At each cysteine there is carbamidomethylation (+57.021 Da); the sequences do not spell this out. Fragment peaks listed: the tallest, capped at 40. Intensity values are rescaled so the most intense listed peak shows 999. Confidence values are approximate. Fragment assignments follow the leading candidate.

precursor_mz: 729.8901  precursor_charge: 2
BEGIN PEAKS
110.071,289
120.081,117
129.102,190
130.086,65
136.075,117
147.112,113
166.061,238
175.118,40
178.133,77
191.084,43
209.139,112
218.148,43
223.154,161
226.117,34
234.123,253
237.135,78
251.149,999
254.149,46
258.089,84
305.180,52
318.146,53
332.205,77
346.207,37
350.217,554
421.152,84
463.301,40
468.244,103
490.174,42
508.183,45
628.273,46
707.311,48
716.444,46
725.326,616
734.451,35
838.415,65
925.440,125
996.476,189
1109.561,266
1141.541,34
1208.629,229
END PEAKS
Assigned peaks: 110.071: imm. H | 129.102: y1-H2O | 130.086: y1-NH3 | 136.075: imm. Y | 147.112: y1 | 209.139: HV-CO internal | 218.148: y2 | 223.154: a2 | 237.135: HV internal | 251.149: b2 | 258.089: PC internal | 305.180: y3 | 332.205: b3-H2O | 350.217: b3 | 421.152: PCY internal | 463.301: b4 | 468.244: y4 | 508.183: PCYS internal | 628.273: y5 | 707.311: y6-H2O | 716.444: b7-H2O | 725.326: y6 | 734.451: b7 | 838.415: y7 | 925.440: y8 | 996.476: y9 | 1109.561: y10 | 1208.629: y11
Ranked matches:
* LHVIASLPCYSAK: confident, 99%
Modified residues: only the fixed ones
Formula: C66H107N17O18S
Bond coverage: 11 of 12
Source protein: Fe-S oxidoreductase (MEDL_30065, A0A8S3SE58)
Protein positions: 170-182
Order not fixed by the main ion series: L1-H2

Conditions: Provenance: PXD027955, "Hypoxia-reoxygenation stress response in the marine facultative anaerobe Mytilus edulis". The sample originates from Mytilus edulis. Experimental condition: material: digestive gland mitochondria; extract: phosphoprotein enrichment; treatment: normoxic control. Proteins were digested with trypsin. Mass spectrometer: Q Exactive.